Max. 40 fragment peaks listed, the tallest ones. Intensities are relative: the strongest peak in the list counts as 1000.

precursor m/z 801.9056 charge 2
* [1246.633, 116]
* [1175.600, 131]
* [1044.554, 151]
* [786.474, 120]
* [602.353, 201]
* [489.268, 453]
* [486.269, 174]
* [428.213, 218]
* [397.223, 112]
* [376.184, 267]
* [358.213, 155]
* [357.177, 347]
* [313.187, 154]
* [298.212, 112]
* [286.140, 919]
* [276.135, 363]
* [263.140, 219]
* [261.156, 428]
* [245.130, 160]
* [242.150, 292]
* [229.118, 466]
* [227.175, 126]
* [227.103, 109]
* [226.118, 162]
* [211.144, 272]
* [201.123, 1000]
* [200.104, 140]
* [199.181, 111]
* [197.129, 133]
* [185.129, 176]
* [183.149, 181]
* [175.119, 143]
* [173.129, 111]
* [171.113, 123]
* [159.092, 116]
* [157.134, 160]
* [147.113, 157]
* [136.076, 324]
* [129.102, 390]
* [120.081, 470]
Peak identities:
- 201.12: a2
- 286.14: b3
- 229.12: b2
- 489.27: y4
- 261.16: y2
- 129.10: y1-18
- 357.18: b4
- 242.15: internal LGA
- 376.18: y3
- 428.21: b5
- 602.35: y5
- 185.13: internal AL
- 157.13: internal AL-28
- 147.11: y1
- 313.19: internal LGAA
- 1044.55: y9
- 200.10: internal GAA
- 1175.60: y10
- 227.18: internal LI
- 171.11: internal LG
- 786.47: y7
- 1246.63: y11
- 298.21: internal ALI
- 199.18: internal LI-28
Interpretation: DLGAAMEEALILDNK (confidence 0.99)
PTMs: none
Formula: C68H115N17O25S
Mass error: -0.3 ppm
Bond coverage: 11 of 14
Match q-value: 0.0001
Protein match: Spectrin alpha chain, non-erythrocytic 1 (Sptan1, P16546)
Position in protein: 2267-2281
Species: Mus musculus
Order taken from the database: D1-L2, A9-L10

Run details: Organism: Mus musculus. Kidney mitochondrial membranes (20 µg) digested with trypsin in 0.5% deoxycholate for 48 h; deoxycholate removed by ethyl acetate extraction; nano C18 reverse-phase LC, 84 min gradient; Q Exactive Plus, HCD top-10 DDA, label-free. Experimental condition: material: kidney mitochondrial membranes; genotype: Ndufs4 knockout (-/-); health: Leigh syndrome model; time: age 4-5 weeks. The proteins were cleaved with trypsin. How were the ions fragmented? By HCD.